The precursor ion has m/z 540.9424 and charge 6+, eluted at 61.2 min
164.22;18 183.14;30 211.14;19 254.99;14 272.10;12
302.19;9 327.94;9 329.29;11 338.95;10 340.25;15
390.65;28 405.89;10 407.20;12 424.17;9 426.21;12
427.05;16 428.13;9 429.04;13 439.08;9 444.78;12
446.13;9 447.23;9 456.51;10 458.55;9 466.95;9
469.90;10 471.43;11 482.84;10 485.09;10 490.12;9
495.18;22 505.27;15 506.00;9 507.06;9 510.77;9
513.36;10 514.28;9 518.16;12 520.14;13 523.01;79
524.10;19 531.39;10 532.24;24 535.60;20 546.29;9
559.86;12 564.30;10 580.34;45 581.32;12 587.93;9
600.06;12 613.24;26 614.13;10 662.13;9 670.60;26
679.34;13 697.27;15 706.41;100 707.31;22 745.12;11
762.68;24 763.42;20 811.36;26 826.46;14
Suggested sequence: RTPPAGVFYQGWSATPIAN(+0.98)GSLGHDIHHPR
How sure: 0.95
Mods: deamidation on N19
Mass error: +2.9 ppm
Neutral mass: 3239.611 Da
Matched peaks:
- 706.41: y_13++
- 523.01: b_5
- 580.34: b_6
- 811.36: y_15++
- 524.10: b_5 M+1
- 340.25: b_7++
- 505.27: b_5-H2O
- 826.46: b_8
- 679.34: b_7
- 272.10: y_2
- 581.32: b_6 M+1
- 587.93: b_11++
- 546.29: y_4

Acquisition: Enzyme: trypsin. The instrument in this experiment was Orbitrap Fusion Lumos; ions were fragmented by HCD. Fragment m/z values are accurate only to about 0.5.